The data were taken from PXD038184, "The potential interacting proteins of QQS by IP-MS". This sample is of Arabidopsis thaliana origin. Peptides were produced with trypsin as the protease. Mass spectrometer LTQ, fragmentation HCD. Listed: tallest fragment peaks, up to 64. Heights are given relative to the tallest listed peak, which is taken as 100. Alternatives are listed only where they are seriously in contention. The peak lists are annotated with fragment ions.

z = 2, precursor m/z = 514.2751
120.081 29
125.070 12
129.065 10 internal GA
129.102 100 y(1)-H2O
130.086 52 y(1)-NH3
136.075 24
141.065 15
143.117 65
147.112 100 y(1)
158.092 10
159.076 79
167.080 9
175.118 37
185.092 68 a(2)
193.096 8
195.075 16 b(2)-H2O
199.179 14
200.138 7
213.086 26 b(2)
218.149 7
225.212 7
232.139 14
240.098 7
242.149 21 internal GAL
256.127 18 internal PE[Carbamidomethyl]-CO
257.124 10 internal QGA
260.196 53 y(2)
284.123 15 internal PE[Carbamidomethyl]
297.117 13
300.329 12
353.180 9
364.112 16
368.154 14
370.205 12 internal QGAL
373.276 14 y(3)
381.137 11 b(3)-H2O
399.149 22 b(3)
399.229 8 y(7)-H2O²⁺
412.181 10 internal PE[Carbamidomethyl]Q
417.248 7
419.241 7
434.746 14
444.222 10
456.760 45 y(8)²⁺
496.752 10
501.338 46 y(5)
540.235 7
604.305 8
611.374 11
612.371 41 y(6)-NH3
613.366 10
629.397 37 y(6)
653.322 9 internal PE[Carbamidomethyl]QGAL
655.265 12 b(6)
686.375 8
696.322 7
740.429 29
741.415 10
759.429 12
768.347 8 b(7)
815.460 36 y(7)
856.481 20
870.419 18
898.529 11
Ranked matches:
1. DPE[Carbamidomethyl]QGALLK | 0.90
Modifications: carbamidomethylation on E3
Formula: C44H74N12O16
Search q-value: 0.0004
Precursor neutral mass: 1026.536 Da
Residues the ladder does not order: G5-A6